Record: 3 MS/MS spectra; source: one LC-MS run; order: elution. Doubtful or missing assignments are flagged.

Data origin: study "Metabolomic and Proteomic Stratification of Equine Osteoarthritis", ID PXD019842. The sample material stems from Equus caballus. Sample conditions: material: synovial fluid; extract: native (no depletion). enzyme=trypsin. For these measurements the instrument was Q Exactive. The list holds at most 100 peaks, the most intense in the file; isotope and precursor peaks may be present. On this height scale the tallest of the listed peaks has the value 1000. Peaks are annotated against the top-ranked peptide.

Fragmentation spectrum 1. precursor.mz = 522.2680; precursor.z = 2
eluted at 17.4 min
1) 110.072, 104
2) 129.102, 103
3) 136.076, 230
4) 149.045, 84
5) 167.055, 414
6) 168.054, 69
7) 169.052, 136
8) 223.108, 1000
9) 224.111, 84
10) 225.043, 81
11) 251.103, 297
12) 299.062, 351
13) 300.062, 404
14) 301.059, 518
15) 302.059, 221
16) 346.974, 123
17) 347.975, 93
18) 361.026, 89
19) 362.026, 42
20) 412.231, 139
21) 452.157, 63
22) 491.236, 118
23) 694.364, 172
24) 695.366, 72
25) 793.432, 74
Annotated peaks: 110.072 (immonium H), 129.102 (y1-H2O), 136.076 (immonium Y), 223.108 (a2), 224.111 (a2 M+1), 251.103 (b2), 412.231 (y4), 491.236 (PQHAG internal), 694.364 (y7), 695.366 (y7 M+1), 793.432 (y8)
Candidates:
* SYVGPQHAGK - 0.80

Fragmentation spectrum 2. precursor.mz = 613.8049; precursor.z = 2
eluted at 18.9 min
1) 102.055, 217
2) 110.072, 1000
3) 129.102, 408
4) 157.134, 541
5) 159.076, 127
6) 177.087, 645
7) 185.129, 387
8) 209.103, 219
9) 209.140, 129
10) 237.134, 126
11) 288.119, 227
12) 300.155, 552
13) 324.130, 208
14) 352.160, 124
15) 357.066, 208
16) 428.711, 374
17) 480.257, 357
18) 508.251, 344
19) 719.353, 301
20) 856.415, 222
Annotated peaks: 102.055 (immonium E), 110.072 (immonium H), 157.134 (a2), 159.076 (y2-H2O), 177.087 (y2), 185.129 (b2), 209.103 (AH internal), 209.140 (HV-CO internal), 237.134 (HV internal), 288.119 (y3-H2O), 300.155 (b3), 324.130 (DAH internal), 352.160 (HVD internal), 428.711 (y8²⁺), 480.257 (a5), 508.251 (b5), 719.353 (y7), 856.415 (y8)
Candidates:
* IADAHVDKAESA - 0.90

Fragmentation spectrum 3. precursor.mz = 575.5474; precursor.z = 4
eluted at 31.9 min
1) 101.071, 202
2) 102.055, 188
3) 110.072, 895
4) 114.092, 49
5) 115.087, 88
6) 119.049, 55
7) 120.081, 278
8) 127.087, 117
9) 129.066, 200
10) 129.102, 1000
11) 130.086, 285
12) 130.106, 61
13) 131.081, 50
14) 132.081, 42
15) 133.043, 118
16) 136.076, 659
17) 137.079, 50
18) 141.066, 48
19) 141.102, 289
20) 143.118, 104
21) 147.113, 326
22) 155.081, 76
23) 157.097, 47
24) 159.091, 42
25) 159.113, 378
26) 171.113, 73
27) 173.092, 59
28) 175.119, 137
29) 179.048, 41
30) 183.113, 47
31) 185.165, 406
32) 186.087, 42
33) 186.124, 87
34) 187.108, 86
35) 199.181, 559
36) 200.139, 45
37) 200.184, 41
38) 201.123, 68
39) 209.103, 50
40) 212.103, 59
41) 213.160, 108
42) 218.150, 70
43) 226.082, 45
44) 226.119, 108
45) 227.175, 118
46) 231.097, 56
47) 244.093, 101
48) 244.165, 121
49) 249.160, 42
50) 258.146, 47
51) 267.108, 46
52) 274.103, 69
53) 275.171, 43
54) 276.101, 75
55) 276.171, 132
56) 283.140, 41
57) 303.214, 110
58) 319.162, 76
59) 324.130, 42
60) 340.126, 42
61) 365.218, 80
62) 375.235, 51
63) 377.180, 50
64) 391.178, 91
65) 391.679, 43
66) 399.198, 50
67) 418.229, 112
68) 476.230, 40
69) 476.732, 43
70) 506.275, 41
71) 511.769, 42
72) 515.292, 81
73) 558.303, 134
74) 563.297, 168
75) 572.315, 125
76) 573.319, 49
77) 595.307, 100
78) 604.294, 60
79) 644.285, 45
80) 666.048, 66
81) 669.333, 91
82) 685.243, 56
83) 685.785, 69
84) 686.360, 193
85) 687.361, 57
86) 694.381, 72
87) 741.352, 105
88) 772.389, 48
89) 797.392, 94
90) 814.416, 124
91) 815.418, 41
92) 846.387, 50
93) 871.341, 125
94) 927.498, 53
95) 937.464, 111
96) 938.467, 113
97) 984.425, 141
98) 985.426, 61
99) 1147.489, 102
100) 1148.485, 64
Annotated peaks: 101.071 (immonium Q), 102.055 (immonium E), 110.072 (immonium H), 129.102 (y1-H2O), 130.086 (y1-NH3), 130.106 (y1-H2O M+1), 147.113 (y1), 183.113 (b2-NH3), 200.139 (b2), 319.162 (y3), 391.178 (b6²⁺), 391.679 (b6²⁺ M+1), 418.229 (y4), 476.230 (b8²⁺), 476.732 (b8²⁺ M+1), 604.294 (y6), 644.285 (b5), 741.352 (y7)
Candidates:
* KAEEE[Carbamidomethyl]HLGVLGPQLHADVGDK - 0.15
* KAEE[Carbamidomethyl]EHLGVLGPQLHADVGDK - 0.15
* KAE[Carbamidomethyl]EEHLGVLGPQLHADVGDK - 0.15
* KAEEEH[Carbamidomethyl]LGVLGPQLHADVGDK - 0.10
Too few site-determining ions to place the modification firmly.